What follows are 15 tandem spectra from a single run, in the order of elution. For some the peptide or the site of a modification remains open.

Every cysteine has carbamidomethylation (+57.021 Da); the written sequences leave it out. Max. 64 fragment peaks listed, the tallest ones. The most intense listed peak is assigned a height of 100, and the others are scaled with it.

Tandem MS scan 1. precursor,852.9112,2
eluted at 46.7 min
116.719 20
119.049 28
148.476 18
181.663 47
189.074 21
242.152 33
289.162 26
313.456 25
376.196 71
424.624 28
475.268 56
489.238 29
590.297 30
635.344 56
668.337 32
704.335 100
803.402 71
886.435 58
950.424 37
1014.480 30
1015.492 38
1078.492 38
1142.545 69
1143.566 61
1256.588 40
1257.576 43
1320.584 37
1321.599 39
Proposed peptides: {"AALQNGAQM(ox)VNDVSGGR picked at isotope +1": 0.98}
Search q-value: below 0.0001 | Protein match: Dihydropteroate synthase (folP1, P9WND1) | Protein positions: 95-111 | Taxon: Mycobacterium tuberculosis
Peak labels: 289.162 y3 | 376.196 y4 | 475.268 y5 | 590.297 y6 | 704.335 y7 | 803.402 y8 | 950.424 y9 | 1078.492 y10 | 1320.584 y13 | 886.435 y9-CH4SO | 1321.599 y13 13C

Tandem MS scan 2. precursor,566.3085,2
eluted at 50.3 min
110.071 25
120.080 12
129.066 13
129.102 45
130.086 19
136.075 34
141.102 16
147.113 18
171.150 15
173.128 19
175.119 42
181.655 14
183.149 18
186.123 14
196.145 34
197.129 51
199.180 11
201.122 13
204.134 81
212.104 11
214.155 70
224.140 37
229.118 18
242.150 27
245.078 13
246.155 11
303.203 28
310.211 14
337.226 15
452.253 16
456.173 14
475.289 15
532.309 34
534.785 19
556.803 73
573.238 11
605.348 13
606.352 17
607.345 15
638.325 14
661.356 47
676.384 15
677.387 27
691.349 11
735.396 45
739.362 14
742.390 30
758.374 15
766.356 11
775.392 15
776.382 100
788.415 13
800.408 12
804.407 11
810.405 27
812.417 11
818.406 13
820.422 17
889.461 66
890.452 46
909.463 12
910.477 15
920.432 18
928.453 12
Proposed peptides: {"QLIDEGTAVGK picked at isotope +1": 0.99}
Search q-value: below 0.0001 | Protein match: Medium/long-chain-fatty-acid--CoA ligase FadD17 (fadD1, P72007) | Protein positions: 498-508 | Taxon: Mycobacterium tuberculosis
Peak labels: 147.113 y1 | 204.134 y2 | 303.203 y3 | 475.289 y5 | 532.309 y6 | 661.356 y7 | 776.382 y8 | 889.461 y9 | 242.150 b2 | 129.102 y1-H2O | 130.086 y1-NH3 | 186.123 y2-H2O | 758.374 y8-H2O | 224.140 b2-H2O | 337.226 b3-H2O | 452.253 b4-H2O | 739.362 b7-H2O | 810.405 b8-H2O | 909.463 b9-H2O | 214.155 a2 | 556.803 precursor-H2O++ | 201.122 internal ID-CO | 229.118 internal ID | 245.078 internal DE

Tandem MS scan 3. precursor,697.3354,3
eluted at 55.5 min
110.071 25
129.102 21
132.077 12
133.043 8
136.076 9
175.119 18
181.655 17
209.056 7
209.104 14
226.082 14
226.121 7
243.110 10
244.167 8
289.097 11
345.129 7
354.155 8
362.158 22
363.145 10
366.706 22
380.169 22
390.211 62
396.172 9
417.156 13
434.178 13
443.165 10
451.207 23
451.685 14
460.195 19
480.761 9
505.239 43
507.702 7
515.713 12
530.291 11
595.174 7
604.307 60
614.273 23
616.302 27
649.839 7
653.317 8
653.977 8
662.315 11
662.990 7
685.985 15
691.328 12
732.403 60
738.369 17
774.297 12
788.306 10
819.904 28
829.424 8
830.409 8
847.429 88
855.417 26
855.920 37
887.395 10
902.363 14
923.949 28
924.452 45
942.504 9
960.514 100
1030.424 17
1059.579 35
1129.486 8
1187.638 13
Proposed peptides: {"NQHAYCQQVLDKVDTNR picked at isotope +1": 0.99}
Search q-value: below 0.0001 | Protein match: Methoxy mycolic acid synthase MmaA3 (mmaA3, P0CH91) | Protein positions: 104-120 | Taxon: Mycobacterium tuberculosis
Peak labels: 175.119 y1 | 390.211 y3 | 505.239 y4 | 604.307 y5 | 732.403 y6 | 366.706 y6++ | 847.429 y7 | 960.514 y8 | 480.761 y8++ | 1059.579 y9 | 530.291 y9++ | 1187.638 y10 | 738.369 y12++ | 819.904 y13++ | 855.417 y14++ | 923.949 y15++ | 616.302 y15+++ | 243.110 b2 | 380.169 b3 | 451.207 b4 | 614.273 b5 | 774.297 b6 | 902.363 b7 | 451.685 b7++ | 1030.424 b8 | 515.713 b8++ | 1129.486 b9 | 829.424 y7-H2O | 830.409 y7-NH3 | 942.504 y8-H2O | 649.839 y11-NH3++ | 226.082 b2-NH3 | 362.158 b3-H2O | 363.145 b3-NH3 | 434.178 b4-NH3 | 443.165 b7-NH3++ | 691.328 precursor-NH3+++ | 209.104 internal HA | 289.097 internal CQ | 417.156 internal CQQ | 110.071 imm(H) | 133.043 imm(C(cam)) | 136.076 imm(Y) | 855.920 y14++ 13C | 924.452 y15++ 13C

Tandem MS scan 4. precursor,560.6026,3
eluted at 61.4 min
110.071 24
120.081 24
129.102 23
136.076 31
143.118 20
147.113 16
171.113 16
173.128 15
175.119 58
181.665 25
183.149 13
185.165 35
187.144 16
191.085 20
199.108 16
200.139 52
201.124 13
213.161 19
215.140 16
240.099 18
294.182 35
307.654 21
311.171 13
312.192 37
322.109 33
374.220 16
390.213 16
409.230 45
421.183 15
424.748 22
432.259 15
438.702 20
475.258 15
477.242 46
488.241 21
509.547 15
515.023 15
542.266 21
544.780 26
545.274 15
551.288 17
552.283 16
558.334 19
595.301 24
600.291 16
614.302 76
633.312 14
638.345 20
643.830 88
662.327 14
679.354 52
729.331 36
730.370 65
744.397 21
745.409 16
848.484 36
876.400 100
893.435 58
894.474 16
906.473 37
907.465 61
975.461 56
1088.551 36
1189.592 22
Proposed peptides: {"SSM(ox)APTLVFDHSSAGR picked at isotope +1": 0.99}
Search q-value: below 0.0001 | Protein match: Probable gamma-glutamyltranspeptidase GgtB (Gamma-glutamyltransferase) (Glutamyl transpeptidase) (ggtB, P71750) | Protein positions: 511-526 | Taxon: Mycobacterium tuberculosis
Peak labels: 175.119 y1 | 390.213 y4 | 477.242 y5 | 614.302 y6 | 307.654 y6++ | 729.331 y7 | 876.400 y8 | 438.702 y8++ | 975.461 y9 | 488.241 y9++ | 1088.551 y10 | 544.780 y10++ | 1189.592 y11 | 595.301 y11++ | 643.830 y12++ | 679.354 y13++ | 322.109 b3 | 171.113 internal PT-CO | 185.165 internal LV-CO | 187.144 internal TL-CO | 199.108 internal PT | 213.161 internal LV | 215.140 internal TL | 294.182 internal PTL-H2O | 312.192 internal PTL | 475.258 internal LVFD | 558.334 internal PTLVF | 110.071 imm(H) | 120.081 imm(F)

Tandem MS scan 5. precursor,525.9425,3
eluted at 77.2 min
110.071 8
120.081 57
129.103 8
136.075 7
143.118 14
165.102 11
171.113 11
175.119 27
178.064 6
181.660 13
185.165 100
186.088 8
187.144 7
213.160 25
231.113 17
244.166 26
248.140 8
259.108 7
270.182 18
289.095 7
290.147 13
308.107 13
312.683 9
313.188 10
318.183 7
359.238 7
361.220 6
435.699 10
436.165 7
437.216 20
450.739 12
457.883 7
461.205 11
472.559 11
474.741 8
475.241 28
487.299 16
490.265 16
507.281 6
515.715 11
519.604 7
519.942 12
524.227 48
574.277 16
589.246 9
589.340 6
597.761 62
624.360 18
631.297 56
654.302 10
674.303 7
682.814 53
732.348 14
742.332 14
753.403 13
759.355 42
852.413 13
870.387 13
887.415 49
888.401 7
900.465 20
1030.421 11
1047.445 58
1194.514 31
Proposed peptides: {"QFGQTLFEHQALR picked at isotope +1": 0.98}
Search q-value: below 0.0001 | Protein match: Acyl-[acyl-carrier-protein] dehydrogenase MbtN (mbtN, P9WQF9) | Protein positions: 265-277 | Taxon: Mycobacterium tuberculosis
Peak labels: 175.119 y1 | 359.238 y3 | 487.299 y4 | 624.360 y5 | 312.683 y5++ | 753.403 y6 | 900.465 y7 | 450.739 y7++ | 507.281 y8++ | 259.108 b2-NH3 | 248.140 a2 | 519.604 precursor-H2O+++ | 110.071 imm(H) | 120.081 imm(F) | 313.188 y5++ 13C | 519.942 precursor-H2O+++ 13C

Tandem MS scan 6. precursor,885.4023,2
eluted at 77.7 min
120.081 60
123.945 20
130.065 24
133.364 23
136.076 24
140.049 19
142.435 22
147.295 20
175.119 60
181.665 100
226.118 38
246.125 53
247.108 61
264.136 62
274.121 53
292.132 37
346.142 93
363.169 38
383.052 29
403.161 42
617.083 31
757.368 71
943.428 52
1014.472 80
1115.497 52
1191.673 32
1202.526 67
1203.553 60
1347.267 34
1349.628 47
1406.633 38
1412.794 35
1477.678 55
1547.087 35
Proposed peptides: {"QYAGFSTAADSNAFYR picked at isotope +1": 0.99}
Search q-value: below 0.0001 | Protein match: Probable methylmalonyl-CoA mutase large subunit (mutB, P9WJK5) | Protein positions: 104-119 | Taxon: Mycobacterium tuberculosis
Peak labels: 175.119 y1 | 757.368 y6 | 943.428 y8 | 1014.472 y9 | 1115.497 y10 | 1202.526 y11 | 1349.628 y12 | 1406.633 y13 | 1477.678 y14 | 292.132 b2 | 363.169 b3 | 274.121 b2-H2O | 346.142 b3-NH3 | 403.161 b4-NH3 | 264.136 a2 | 120.081 imm(F) | 136.076 imm(Y)

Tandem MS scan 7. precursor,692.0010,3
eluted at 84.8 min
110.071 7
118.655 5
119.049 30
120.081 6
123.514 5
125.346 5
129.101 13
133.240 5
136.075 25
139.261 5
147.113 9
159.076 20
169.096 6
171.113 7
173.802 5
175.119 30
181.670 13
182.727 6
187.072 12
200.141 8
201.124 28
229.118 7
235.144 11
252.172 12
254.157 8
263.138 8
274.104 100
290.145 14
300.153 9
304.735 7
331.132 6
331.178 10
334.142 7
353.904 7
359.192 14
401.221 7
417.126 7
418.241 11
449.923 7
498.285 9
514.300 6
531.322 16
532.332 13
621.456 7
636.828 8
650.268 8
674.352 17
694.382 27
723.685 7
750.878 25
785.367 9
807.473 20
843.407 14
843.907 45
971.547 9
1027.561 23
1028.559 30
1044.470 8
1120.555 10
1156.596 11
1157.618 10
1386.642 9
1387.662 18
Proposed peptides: {"TGDIGEIDDEGYLYIKDR picked at isotope +2": 0.99}
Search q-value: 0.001 | Protein match: Long-chain-fatty-acid--CoA ligase FadD13 (fadD13, P9WQ37) | Protein positions: 380-397 | Taxon: Mycobacterium tuberculosis
Peak labels: 175.119 y1 | 290.145 y2 | 418.241 y3 | 531.322 y4 | 694.382 y5 | 807.473 y6 | 1027.561 y8 | 1156.596 y9 | 1386.642 y11 | 843.407 y14++ | 159.076 b2 | 274.104 b3 | 401.221 y3-NH3 | 514.300 y4-NH3 | 300.153 internal IGE | 417.126 internal DDEG | 136.075 imm(Y) | 843.907 y14++ 13C | 1028.559 y8 13C

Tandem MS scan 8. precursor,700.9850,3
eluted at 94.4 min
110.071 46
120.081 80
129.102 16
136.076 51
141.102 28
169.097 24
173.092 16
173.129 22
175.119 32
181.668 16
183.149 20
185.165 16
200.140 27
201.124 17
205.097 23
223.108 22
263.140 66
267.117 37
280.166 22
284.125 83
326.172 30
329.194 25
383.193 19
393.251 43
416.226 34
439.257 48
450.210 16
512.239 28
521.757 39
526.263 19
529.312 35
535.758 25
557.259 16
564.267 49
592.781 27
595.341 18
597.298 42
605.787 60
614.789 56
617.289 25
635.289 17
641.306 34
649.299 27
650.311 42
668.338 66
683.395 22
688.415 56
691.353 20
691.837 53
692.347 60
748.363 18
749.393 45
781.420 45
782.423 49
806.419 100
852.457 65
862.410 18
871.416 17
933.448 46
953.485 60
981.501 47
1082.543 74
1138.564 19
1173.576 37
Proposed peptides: {"MYYSVSDTAEFGGYLSGPR picked at isotope +1": 0.90}
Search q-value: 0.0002 | Protein match: Ketol-acid reductoisomerase (NADP(+)) (ilvC, P9WKJ7) | Protein positions: 248-266 | Taxon: Mycobacterium tuberculosis
Peak labels: 175.119 y1 | 329.194 y3 | 416.226 y4 | 529.312 y5 | 749.393 y7 | 806.419 y8 | 953.485 y9 | 1082.543 y10 | 267.117 a2 | 120.081 imm(F) | 136.076 imm(Y)

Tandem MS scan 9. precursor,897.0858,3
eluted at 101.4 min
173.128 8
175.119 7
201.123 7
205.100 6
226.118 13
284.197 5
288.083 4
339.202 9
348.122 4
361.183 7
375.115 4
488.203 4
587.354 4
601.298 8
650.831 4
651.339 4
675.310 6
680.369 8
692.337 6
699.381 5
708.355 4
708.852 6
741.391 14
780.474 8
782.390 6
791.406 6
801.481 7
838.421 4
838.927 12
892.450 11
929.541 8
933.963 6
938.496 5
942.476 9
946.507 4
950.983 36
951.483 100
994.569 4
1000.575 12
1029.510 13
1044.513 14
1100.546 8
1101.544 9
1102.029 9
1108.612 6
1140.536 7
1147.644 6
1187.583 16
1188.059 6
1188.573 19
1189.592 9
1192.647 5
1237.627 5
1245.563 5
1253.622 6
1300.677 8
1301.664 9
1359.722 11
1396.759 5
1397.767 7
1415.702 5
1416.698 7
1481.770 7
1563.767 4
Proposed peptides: {"LSDGDDGEPQLFDLSAHTVW(diox)IGER": 0.85, "another sequence or form": 0.15}
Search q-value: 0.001 | Protein match: Phospho-2-dehydro-3-deoxyheptonate aldolase AroG (aroG, O53512) | Protein positions: 261-284 | Taxon: Mycobacterium tuberculosis
Peak labels: 175.119 y1 | 361.183 y3 | 692.337 y5 | 791.406 y6 | 892.450 y7 | 1029.510 y8 | 1100.546 y9 | 1187.583 y10 | 1300.677 y11 | 650.831 y11++ | 1415.702 y12 | 708.355 y12++ | 838.421 y14++ | 950.983 y16++ | 1101.544 y19++ | 201.123 b2 | 488.203 b5 | 675.310 y5-NH3 | 942.476 y16-NH3++ | 173.128 a2 | 288.083 internal DGD | 339.202 internal PQL | 375.115 internal SDGD | 601.298 internal PQLFD | 651.339 y11++ 13C | 708.852 y12++ 13C | 1416.698 y12 13C

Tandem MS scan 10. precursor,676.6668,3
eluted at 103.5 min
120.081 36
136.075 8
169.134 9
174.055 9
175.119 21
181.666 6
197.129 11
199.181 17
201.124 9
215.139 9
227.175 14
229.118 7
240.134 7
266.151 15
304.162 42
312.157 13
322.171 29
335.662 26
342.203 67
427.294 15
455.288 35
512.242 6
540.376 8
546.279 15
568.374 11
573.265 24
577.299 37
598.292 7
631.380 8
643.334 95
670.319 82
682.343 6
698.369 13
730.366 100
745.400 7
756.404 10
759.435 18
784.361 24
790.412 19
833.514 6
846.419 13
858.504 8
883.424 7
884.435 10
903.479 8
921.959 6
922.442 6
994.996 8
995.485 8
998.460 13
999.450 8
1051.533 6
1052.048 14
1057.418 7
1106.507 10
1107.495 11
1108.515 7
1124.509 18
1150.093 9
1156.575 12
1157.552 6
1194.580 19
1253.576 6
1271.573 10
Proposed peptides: {"ELEGVHQAMEFLPWANR picked at isotope +1": 0.80, "another sequence or form": 0.20}
Peak labels: 175.119 y1 | 546.279 y4 | 643.334 y5 | 322.171 y5++ | 756.404 y6 | 903.479 y7 | 1124.509 b10 | 1271.573 b11 | 846.419 b8-H2O | 1106.507 b10-H2O | 1107.495 b10-NH3 | 1253.576 b11-H2O | 215.139 a2 | 670.319 precursor-H2O+++ | 120.081 imm(F)

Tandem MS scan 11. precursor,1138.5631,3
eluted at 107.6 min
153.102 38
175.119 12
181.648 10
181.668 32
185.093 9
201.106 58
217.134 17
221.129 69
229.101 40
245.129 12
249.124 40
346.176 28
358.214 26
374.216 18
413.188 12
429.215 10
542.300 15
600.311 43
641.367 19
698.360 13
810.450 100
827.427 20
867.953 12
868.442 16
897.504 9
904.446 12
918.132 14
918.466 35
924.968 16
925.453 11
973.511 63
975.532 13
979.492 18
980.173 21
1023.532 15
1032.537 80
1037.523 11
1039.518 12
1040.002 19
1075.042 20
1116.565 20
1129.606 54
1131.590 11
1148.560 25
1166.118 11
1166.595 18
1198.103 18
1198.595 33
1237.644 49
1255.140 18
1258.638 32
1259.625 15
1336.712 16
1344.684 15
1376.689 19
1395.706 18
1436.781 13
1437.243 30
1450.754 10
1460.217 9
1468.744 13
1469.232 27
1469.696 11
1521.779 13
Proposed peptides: {"TFPMPSPFLVM(ox)ATQNPIEHEGVYPLPEAQR picked at isotope +1": 0.99}
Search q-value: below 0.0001 | Protein match: Chaperone MoxR1 (moxR1, Q79FN7) | Protein positions: 169-198 | Taxon: Mycobacterium tuberculosis
Peak labels: 175.119 y1 | 374.216 y3 | 600.311 y5 | 810.450 y7 | 973.511 y8 | 1129.606 y10 | 1258.638 y11 | 1395.706 y12 | 698.360 y12++ | 867.953 y15++ | 924.968 y16++ | 1039.518 y18++ | 1075.042 y19++ | 1148.560 y20++ | 1198.103 y21++ | 1376.689 y24++ | 1468.744 y26++ | 249.124 b2 | 346.176 b3 | 1116.565 y20-CH4SO++ | 1460.217 y26-NH3++ | 221.129 a2 | 185.093 internal PS | 201.106 internal PM-CO | 217.134 internal FP-CO | 229.101 internal PM | 245.129 internal FP | 358.214 internal PFL | 413.188 internal PMPS | 429.215 internal PSPF | 542.300 internal PSPFL | 641.367 internal PSPFLV | 1198.595 y21++ 13C

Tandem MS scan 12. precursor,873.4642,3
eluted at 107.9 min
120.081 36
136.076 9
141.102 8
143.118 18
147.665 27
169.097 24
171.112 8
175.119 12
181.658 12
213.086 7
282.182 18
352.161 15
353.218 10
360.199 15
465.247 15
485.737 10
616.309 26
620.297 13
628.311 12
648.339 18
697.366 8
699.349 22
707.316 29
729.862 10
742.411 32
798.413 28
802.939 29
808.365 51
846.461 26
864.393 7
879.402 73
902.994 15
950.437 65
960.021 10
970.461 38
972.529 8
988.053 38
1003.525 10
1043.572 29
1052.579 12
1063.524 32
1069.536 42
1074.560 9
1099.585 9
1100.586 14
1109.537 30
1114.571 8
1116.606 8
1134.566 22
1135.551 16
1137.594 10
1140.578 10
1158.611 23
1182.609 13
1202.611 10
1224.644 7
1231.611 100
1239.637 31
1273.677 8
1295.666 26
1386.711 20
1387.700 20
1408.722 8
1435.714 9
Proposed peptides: {"AVDTEQGLLSPVIHDAGDLSLAGLAR": 0.90}
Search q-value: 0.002 | Protein match: Dihydrolipoyllysine-residue acetyltransferase component of pyruvate dehydrogenase complex (dlaT, P9WIS7) | Protein positions: 414-439 | Taxon: Mycobacterium tuberculosis
Peak labels: 175.119 y1 | 972.529 y10 | 1043.572 y11 | 1158.611 y12 | 1295.666 y13 | 648.339 y13++ | 802.939 y16++ | 846.461 y17++ | 902.994 y18++ | 988.053 y20++ | 1116.606 y22++ | 1224.644 y24++ | 171.112 b2 | 143.118 a2

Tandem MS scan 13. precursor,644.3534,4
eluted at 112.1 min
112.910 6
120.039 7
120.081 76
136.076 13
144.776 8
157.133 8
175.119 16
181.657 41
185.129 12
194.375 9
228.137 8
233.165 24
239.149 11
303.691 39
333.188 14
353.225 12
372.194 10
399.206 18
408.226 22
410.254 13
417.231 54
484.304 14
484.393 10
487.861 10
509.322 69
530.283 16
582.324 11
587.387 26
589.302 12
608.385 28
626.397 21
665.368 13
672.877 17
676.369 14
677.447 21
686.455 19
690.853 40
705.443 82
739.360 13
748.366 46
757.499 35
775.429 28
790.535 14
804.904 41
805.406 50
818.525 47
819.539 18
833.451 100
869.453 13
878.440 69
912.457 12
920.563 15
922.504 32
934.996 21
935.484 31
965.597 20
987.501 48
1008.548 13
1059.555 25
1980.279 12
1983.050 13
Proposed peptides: {"VRPGVPVIFLDTGYHFVETIGTR picked at isotope +1": 0.99}
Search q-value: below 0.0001 | Protein match: Adenosine 5'-phosphosulfate reductase (cysH, P9WIK3) | Protein positions: 79-101 | Taxon: Mycobacterium tuberculosis
Peak labels: 175.119 y1 | 333.188 y3 | 676.369 y6 | 775.429 y7 | 922.504 y8 | 1059.555 y9 | 530.283 y9++ | 690.853 y12++ | 748.366 y13++ | 804.904 y14++ | 878.440 y15++ | 934.996 y16++ | 353.225 b3 | 410.254 b4 | 509.322 b5 | 303.691 b6++ | 705.443 b7 | 818.525 b8 | 965.597 b9 | 739.360 y13-H2O++ | 239.149 b2-NH3 | 120.081 b2-NH3++ | 677.447 a7 | 790.535 a8 | 136.076 imm(Y) | 805.406 y14++ 13C

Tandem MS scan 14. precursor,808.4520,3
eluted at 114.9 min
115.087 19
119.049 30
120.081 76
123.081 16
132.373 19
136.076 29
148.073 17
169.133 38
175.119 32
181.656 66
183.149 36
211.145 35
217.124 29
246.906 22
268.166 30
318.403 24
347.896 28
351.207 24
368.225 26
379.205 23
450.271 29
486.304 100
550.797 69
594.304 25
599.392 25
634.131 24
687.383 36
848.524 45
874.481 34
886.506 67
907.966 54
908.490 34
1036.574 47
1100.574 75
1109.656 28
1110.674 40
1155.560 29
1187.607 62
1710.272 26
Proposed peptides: {"PVATVLGPLLFQSPEM(ox)GALPTLR": 0.90}
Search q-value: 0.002 | Protein match: Probable dehydrogenase/reductase (Rv0439c, O53726) | Protein positions: 232-254 | Taxon: Mycobacterium tuberculosis
Peak labels: 175.119 y1 | 486.304 y4 | 599.392 y5 | 874.481 y8 | 1100.574 y10 | 550.797 y10++ | 1187.607 y11 | 594.304 y11++ | 268.166 b3 | 848.524 b9 | 1036.574 y10-CH4SO | 351.207 b4-H2O | 450.271 b5-H2O | 169.133 a2 | 183.149 internal PL-CO | 211.145 internal PL | 120.081 imm(F)

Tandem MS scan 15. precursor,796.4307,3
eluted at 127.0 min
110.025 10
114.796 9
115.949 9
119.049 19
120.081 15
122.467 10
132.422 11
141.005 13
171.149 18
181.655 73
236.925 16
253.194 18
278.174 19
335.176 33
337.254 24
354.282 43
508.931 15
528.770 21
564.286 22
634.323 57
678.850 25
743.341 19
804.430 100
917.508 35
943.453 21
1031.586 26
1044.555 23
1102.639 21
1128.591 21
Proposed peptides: {"VVDPSANPYLASAAILGLALDGMK picked at isotope +1": 0.60, "another sequence or form": 0.40}
Peak labels: 335.176 y3 | 634.323 y6 | 804.430 y8 | 917.508 y9 | 943.453 b9 | 171.149 a2

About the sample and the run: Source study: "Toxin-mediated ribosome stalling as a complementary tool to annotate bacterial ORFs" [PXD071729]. Sample source (organism): Mycobacterium tuberculosis H37Rv. The study uses induction of the ribosome-stalling toxin VapC4 in Mycobacterium tuberculosis to find newly synthesized proteins and help annotate open reading frames. A vapC4 expression plasmid was induced (or not) with anhydrotetracycline in a parental strain and a vapBC4 deletion strain, and nascent proteins were labelled and enriched. The proteins were cleaved with trypsin. Spectrometer: Orbitrap Eclipse.